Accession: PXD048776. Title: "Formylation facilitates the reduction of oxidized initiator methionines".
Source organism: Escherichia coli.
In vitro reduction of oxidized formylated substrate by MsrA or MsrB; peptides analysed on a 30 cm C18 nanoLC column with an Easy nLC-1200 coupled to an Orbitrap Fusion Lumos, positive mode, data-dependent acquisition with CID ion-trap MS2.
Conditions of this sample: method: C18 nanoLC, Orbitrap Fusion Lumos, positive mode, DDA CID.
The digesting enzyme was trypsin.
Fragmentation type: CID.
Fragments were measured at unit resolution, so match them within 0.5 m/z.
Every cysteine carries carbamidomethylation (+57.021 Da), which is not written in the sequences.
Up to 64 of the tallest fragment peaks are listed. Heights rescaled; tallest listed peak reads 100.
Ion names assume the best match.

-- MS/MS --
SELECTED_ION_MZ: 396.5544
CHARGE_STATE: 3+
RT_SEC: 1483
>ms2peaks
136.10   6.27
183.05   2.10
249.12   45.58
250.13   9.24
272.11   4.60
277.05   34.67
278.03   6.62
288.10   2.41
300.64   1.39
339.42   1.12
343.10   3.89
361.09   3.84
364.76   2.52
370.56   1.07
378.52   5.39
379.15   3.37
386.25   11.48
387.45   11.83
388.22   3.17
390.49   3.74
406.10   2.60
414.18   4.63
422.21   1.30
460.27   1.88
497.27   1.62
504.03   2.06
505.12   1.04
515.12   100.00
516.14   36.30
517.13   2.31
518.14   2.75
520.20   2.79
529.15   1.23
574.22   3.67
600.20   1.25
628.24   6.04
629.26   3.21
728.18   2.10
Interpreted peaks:
361.09 → y(3)+ +VSR
387.45 → y(7)++
728.18 → b(7)+
364.76 → b(7)++
386.25 → a(4)+
Proposed sequence: RGVTDAQVVSR 99%
Monoisotopic mass: 1186.6418 Da
Precursor error: -0.4 ppm
Matched intensity: 9%
Measured neutral mass: 1186.641 Da
Order not fixed by the main ion series: R1-T4, D5-Q7, V9-R11